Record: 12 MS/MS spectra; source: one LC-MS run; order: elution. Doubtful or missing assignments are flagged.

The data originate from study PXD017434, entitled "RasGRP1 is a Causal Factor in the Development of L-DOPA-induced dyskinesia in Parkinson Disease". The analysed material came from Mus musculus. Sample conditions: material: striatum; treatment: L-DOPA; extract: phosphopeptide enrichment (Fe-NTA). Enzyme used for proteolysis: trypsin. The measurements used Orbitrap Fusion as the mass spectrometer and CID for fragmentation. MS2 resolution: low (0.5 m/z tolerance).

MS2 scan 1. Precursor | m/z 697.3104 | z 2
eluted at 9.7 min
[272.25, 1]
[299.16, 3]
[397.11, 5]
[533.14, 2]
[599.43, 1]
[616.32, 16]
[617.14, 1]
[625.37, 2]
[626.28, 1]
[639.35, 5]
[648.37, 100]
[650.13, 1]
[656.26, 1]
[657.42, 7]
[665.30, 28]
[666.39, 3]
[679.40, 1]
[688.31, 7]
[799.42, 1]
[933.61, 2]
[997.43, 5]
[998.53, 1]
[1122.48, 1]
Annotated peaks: 272.25 y2; 533.14 y4; 997.43 y8; 397.11 b1; 1122.48 b7; 648.37 precursor-H3PO4++; 688.31 precursor-H2O++; 998.53 y8 M+1
Likeliest peptide: (tmt)-S(ph)PTHEM(ox)NPR
Confidence: almost certain, 99%

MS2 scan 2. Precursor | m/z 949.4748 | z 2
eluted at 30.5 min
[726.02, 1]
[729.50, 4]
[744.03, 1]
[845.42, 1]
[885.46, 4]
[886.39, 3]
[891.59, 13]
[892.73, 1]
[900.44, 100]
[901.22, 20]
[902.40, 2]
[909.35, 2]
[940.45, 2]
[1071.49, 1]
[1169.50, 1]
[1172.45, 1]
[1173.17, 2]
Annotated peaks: 729.50 y4; 845.42 b6-H3PO4; 1071.49 b8-H3PO4; 900.44 precursor-H3PO4++
Likeliest peptide: (tmt)-SSS(ph)SERPEPQQK(tmt)
Confidence: less likely, 15%
Lower-ranked matches: (tmt)-S(ph)SSSERPEPQQK(tmt) (less likely, 15%); (tmt)-SS(ph)SSERPEPQQK(tmt) (less likely, 15%); (tmt)-SSSS(ph)ERPEPQQK(tmt) (less likely, 15%)

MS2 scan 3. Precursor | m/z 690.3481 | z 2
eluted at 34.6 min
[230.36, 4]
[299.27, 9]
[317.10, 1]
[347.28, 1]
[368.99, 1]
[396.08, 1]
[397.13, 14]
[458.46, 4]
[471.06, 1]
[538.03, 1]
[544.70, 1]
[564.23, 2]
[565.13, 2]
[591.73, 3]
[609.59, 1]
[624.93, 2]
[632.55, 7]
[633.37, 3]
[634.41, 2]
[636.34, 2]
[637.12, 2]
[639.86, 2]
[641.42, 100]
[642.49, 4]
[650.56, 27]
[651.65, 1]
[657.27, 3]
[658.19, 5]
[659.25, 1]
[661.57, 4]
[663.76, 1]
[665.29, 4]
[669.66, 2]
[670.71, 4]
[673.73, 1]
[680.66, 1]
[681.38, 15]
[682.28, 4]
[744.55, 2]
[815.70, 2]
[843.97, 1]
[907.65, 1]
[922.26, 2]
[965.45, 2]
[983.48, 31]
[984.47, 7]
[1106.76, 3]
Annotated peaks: 458.46 y4; 657.27 y6; 744.55 y7; 983.48 y10; 397.13 b1; 922.26 b7; 641.42 precursor-H3PO4++; 681.38 precursor-H2O++; 984.47 y10 M+1
Likeliest peptide: (tmt)-S(ph)PAASQAPVSR
Confidence: almost certain, 99%

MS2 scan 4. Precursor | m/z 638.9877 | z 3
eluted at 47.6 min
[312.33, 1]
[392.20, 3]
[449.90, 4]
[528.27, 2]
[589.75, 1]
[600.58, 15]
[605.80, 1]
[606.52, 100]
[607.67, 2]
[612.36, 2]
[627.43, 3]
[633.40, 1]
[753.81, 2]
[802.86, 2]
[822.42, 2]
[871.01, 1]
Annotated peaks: 392.20 y4++; 449.90 y5++; 802.86 b9++; 528.27 b3-H3PO4; 606.52 precursor-H3PO4+++
Likeliest peptide: (tmt)-TQS(ph)IYDDK(tmt)NHR
Confidence: more likely than not, 65%
Lower-ranked matches: (tmt)-T(ph)QSIYDDK(tmt)NHR (less likely, 30%); (tmt)-TQSIY(ph)DDK(tmt)NHR (less likely, 5%)

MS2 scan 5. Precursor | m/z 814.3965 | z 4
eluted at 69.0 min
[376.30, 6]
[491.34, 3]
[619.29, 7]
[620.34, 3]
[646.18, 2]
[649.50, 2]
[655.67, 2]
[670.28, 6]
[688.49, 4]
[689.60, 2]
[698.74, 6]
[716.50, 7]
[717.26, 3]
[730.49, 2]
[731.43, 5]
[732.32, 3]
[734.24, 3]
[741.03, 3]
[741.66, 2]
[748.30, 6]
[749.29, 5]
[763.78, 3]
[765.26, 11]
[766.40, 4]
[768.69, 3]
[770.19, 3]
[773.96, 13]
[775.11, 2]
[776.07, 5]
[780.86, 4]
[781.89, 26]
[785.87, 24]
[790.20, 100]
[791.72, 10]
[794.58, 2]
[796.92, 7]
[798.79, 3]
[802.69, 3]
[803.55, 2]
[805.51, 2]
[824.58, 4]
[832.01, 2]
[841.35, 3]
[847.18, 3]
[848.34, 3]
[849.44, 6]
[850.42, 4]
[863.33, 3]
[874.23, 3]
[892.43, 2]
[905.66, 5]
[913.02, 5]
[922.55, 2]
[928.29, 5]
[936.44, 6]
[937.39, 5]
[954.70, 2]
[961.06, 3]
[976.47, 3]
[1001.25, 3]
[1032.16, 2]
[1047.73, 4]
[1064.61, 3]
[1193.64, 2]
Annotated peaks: 376.30 y1; 491.34 y2; 619.29 y3; 748.30 y4; 849.44 y5; 936.44 y6; 1193.64 y8; 780.86 y11++; 773.96 b16+++; 863.33 b12-H3PO4++; 790.20 precursor-H3PO4++++; 620.34 y3 M+1; 850.42 y5 M+1
Likeliest peptide: (tmt)-AEK(tmt)PSALNS(ph)EEETHEQSTEQDK(tmt)
Confidence: more likely than not, 75%
Lower-ranked matches: (tmt)-AEK(tmt)PS(ph)ALNSEEETHEQSTEQDK(tmt) (less likely, 25%)

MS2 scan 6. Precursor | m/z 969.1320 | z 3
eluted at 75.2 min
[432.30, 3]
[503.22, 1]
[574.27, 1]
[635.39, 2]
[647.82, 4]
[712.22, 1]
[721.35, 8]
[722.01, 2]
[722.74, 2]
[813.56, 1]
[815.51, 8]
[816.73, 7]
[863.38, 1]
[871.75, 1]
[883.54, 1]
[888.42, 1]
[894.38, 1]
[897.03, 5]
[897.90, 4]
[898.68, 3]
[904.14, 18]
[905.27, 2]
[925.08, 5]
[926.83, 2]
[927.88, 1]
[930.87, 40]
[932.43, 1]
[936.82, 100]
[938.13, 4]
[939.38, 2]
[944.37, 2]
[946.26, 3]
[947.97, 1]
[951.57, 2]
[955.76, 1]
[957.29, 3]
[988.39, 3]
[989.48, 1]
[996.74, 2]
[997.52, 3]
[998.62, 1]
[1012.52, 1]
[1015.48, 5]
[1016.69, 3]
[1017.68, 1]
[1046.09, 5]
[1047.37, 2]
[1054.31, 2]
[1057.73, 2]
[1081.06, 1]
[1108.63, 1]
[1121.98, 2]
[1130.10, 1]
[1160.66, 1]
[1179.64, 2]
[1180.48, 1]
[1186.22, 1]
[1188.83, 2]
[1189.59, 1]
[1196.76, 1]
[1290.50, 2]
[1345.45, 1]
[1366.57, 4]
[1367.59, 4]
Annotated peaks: 815.51 y6; 1015.48 y8; 1366.57 y11; 432.30 b2; 946.26 b14++; 1188.83 y20-H3PO4++; 721.35 b11-H3PO4++; 936.82 precursor-H3PO4+++; 1367.59 y11 M+1
Likeliest peptide: (tmt)-SDAAPAAS(ph)DSK(tmt)PSS(ph)AEPAPSSK(tmt)
Confidence: less likely, 30%
Lower-ranked matches: (tmt)-SDAAPAAS(ph)DSK(tmt)PS(ph)SAEPAPSSK(tmt) (less likely, 25%); (tmt)-SDAAPAASDS(ph)K(tmt)PSS(ph)AEPAPSSK(tmt) (less likely, 20%); (tmt)-SDAAPAASDS(ph)K(tmt)PS(ph)SAEPAPSSK(tmt) (less likely, 15%)

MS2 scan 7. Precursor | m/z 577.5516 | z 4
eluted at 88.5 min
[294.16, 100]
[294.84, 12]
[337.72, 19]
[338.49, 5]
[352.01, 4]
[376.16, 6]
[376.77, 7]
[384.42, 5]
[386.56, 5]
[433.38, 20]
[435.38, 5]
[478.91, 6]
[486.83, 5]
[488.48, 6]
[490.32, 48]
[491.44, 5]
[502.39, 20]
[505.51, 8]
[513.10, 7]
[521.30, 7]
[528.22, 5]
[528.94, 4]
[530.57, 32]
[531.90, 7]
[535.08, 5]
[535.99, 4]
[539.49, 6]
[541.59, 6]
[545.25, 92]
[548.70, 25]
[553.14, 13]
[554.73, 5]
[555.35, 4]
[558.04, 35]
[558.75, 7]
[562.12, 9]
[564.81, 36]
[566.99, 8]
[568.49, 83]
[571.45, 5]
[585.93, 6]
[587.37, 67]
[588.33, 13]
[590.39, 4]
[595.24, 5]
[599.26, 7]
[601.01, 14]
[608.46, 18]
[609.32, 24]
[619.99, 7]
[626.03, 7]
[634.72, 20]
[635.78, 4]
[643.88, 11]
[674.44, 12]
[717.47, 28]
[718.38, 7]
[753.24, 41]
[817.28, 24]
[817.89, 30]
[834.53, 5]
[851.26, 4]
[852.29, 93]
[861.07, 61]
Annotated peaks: 376.16 y1; 433.38 y2; 490.32 y3; 674.44 y5; 337.72 y5++; 643.88 b8++; 717.47 b9++; 753.24 b10++; 817.89 b11++; 545.25 b7-H3PO4++; 634.72 b8-H2O++; 294.16 b1++ or y4++; 587.37 y4 or b1; 861.07 y15++ or b12++; 553.14 precursor-H3PO4++++; 491.44 y3 M+1
Likeliest peptide: (tmt)-K(tmt)DSGSS(ph)SVFAESPGGK(tmt)
Confidence: about even, 40%
Lower-ranked matches: (tmt)-K(tmt)DS(ph)GSSSVFAESPGGK(tmt) (less likely, 30%); (tmt)-K(tmt)DSGS(ph)SSVFAESPGGK(tmt) (less likely, 20%); (tmt)-K(tmt)DSGSSS(ph)VFAESPGGK(tmt) (less likely, 10%)

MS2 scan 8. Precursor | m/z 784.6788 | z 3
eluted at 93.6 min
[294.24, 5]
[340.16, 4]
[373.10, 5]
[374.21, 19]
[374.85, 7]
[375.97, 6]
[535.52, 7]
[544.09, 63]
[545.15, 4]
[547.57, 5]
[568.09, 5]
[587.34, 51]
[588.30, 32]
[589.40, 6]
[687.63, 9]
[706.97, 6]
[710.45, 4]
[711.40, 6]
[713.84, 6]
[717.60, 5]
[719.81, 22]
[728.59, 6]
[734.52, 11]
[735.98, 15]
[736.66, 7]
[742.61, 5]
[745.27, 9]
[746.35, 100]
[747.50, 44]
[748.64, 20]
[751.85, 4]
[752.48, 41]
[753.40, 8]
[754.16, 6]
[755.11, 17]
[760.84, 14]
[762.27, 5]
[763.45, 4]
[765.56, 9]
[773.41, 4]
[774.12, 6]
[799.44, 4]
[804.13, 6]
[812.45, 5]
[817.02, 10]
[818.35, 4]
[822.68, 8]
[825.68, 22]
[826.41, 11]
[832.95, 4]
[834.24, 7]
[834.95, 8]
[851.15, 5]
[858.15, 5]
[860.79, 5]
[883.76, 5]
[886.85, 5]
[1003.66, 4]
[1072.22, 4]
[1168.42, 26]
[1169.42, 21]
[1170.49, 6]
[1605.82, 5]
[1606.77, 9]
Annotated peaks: 587.34 y3; 294.24 y3++; 374.21 y4++; 544.09 y7++; 746.35 b11++; 710.45 y10-H3PO4++; 818.35 b6-NH3; 1168.42 b9-H3PO4; 834.24 b13-H3PO4++; 752.48 precursor-H3PO4+++; 1169.42 b9-H3PO4 M+1
Likeliest peptide: (tmt)-SETSSNPS(ph)S(ph)PEIC(cam)PNK(tmt)
Confidence: less likely, 30%
Lower-ranked matches: (tmt)-SETS(ph)SNPSS(ph)PEIC(cam)PNK(tmt) (less likely, 20%); (tmt)-SETSS(ph)NPSS(ph)PEIC(cam)PNK(tmt) (less likely, 20%); (tmt)-SETS(ph)SNPS(ph)SPEIC(cam)PNK(tmt) (less likely, 5%)

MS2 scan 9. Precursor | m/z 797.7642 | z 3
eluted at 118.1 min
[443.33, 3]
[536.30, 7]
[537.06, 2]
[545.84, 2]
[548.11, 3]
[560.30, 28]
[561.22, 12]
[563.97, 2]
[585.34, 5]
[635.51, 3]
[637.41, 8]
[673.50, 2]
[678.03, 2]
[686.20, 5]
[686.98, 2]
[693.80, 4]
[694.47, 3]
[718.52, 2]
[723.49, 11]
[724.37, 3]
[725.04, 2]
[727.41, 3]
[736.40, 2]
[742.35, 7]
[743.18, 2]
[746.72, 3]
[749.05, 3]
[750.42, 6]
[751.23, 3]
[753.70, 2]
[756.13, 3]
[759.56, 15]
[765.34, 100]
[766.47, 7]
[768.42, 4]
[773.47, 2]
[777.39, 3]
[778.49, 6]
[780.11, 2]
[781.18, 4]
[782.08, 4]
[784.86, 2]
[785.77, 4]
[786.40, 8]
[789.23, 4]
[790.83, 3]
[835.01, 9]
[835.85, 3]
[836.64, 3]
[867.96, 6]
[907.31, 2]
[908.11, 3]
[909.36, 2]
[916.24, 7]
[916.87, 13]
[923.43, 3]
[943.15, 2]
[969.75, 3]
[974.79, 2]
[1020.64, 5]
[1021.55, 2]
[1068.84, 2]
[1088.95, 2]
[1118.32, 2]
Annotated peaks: 560.30 y3; 723.49 y4; 1020.64 y7; 443.33 b2; 835.01 b11++; 916.87 b12++; 637.41 b8-H3PO4++; 750.42 b10-H3PO4++; 765.34 precursor-H3PO4+++; 561.22 y3 M+1; 724.37 y4 M+1; 1021.55 y7 M+1
Likeliest peptide: (tmt)-NVSK(tmt)S(ph)DSDLIAYPSK(tmt)
Confidence: about even, 50%
Lower-ranked matches: (tmt)-NVS(ph)K(tmt)SDSDLIAYPSK(tmt) (about even, 40%); (tmt)-NVSK(tmt)SDS(ph)DLIAYPSK(tmt) (less likely, 5%)

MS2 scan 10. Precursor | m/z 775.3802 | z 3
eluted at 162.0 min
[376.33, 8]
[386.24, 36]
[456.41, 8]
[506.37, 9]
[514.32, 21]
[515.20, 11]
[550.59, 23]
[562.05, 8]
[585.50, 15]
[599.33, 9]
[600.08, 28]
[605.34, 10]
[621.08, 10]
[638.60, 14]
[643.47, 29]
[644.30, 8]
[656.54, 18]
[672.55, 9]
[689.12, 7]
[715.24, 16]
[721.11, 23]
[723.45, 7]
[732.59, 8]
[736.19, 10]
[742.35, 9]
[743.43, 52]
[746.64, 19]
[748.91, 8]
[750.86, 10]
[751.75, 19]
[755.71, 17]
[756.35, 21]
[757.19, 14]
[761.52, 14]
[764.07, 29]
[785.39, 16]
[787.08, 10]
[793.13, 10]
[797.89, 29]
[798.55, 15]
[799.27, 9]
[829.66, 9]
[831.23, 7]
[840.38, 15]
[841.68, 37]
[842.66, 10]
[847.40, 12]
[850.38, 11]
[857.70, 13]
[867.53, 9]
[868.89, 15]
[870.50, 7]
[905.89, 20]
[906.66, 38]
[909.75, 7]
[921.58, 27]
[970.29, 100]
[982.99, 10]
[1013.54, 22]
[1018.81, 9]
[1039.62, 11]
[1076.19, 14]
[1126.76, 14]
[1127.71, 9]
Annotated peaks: 386.24 y3; 514.32 y4; 643.47 y5; 756.35 y6; 1013.54 y8; 840.38 b5; 600.08 b9++; 656.54 b10++; 721.11 b11++; 841.68 b13++; 905.89 b14++; 1018.81 b16++; 736.19 b12-H3PO4++; 970.29 y17++ or b15++; 644.30 y5 M+1
Likeliest peptide: (tmt)-RAS(ph)SEMGAVLEQLEQPNR
Confidence: about even, 55%
Lower-ranked matches: (tmt)-RASS(ph)EMGAVLEQLEQPNR (about even, 45%)

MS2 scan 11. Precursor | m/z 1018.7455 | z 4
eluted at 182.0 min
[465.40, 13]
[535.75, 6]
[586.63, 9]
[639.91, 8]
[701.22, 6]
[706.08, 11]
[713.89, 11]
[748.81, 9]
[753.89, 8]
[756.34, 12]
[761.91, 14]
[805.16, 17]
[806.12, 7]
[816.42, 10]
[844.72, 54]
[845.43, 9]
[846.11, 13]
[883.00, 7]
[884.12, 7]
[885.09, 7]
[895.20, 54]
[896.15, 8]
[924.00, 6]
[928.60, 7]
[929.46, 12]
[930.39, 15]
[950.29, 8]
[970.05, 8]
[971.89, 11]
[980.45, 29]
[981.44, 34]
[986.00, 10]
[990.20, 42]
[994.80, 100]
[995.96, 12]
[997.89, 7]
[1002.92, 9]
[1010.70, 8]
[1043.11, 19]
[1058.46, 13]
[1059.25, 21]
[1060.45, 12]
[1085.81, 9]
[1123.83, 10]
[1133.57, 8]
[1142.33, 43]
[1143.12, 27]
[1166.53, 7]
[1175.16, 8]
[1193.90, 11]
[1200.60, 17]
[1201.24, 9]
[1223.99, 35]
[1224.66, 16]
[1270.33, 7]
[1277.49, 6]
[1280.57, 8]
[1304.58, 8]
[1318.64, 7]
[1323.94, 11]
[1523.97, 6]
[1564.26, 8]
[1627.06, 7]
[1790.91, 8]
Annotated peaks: 535.75 y8++; 844.72 y15++; 895.20 y16++; 1058.46 y19++; 706.08 y19+++; 1142.33 y20++; 761.91 y20+++; 1223.99 y21++; 816.42 y21+++; 1280.57 y22++; 1323.94 y23++; 883.00 y23+++; 980.45 b7; 713.89 b11++; 1277.49 b10-H2O; 1304.58 b22-H2O++; 586.63 y9++ or y3
Likeliest peptide: (tmt)-SGSEYNLPAFMSLYS(ph)PTETPSGSSTTPSSGRPLK(tmt)
Confidence: less likely, 35%
Lower-ranked matches: (tmt)-S(ph)GSEYNLPAFMSLYSPTETPSGSSTTPSSGRPLK(tmt) (less likely, 15%); (tmt)-SGSEYNLPAFMSLY(ph)SPTETPSGSSTTPSSGRPLK(tmt) (less likely, 15%); (tmt)-SGS(ph)EYNLPAFMSLYSPTETPSGSSTTPSSGRPLK(tmt) (less likely, 10%)

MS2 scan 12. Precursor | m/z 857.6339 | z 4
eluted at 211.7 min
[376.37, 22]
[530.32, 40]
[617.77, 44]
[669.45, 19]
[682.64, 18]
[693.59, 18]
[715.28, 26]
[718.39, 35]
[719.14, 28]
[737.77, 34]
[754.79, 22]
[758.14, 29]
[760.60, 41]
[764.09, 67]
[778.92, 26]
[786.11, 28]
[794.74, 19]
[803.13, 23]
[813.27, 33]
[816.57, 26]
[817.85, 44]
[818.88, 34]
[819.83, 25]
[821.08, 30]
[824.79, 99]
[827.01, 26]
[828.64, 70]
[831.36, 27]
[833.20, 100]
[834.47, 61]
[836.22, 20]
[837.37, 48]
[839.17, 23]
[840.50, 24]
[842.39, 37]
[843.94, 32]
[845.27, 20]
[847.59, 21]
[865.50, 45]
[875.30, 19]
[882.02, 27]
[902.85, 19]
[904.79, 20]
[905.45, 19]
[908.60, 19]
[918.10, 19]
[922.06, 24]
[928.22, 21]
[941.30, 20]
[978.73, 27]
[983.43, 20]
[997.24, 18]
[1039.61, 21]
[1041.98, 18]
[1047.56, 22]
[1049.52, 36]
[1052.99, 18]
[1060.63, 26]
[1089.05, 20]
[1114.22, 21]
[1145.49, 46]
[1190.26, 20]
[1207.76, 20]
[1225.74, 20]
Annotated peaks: 530.32 y4; 718.39 y6; 865.50 y7; 978.73 y8; 1114.22 y20++; 1190.26 b19++; 1225.74 b20++; 1145.49 b18-H2O++; 1049.52 y9 or y19++; 833.20 precursor-H3PO4++++
Likeliest peptide: (tmt)-VYQTS(ph)PTDEDEEDDESSAAALFTSELLR
Confidence: about even, 50%
Lower-ranked matches: (tmt)-VYQTSPTDEDEEDDES(ph)SAAALFTSELLR (less likely, 15%); (tmt)-VYQTSPTDEDEEDDESS(ph)AAALFTSELLR (less likely, 10%); (tmt)-VYQT(ph)SPTDEDEEDDESSAAALFTSELLR (less likely, 5%)